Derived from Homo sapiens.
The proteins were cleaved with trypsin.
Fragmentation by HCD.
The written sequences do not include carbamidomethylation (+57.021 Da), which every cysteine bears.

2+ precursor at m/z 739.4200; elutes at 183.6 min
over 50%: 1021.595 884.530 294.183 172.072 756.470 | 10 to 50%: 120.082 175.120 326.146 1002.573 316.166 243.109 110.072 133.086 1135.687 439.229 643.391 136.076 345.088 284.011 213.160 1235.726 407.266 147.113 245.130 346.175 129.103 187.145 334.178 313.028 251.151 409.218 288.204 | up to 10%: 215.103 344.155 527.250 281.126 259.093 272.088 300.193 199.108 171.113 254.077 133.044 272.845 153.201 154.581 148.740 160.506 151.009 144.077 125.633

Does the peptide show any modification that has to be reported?
Yes: carbamylation on the N-terminus.

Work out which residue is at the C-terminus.
Residue: arginine (R).

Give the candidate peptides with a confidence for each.
[Carbamyl]-QATLHQLNQILR
Confidence: very strong
Close rivals: none

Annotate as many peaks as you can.
175.120 (y1+), 288.204 (y2+), 643.391 (y5+), 756.470 (y6+), 884.530 (y7+), 1021.595 (y8+), 1235.726 (y10+), 172.072 (b1+), 243.109 (b2+), 344.155 (b3+), 326.146 (b3-H2O+), 439.229 (b4-H2O+), 409.218 (b7-H2O++), 144.077 (a1+), 316.166 (a3+), 251.151 (int. LH), 110.072 (H immonium)

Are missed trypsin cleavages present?
Missed sites: 0.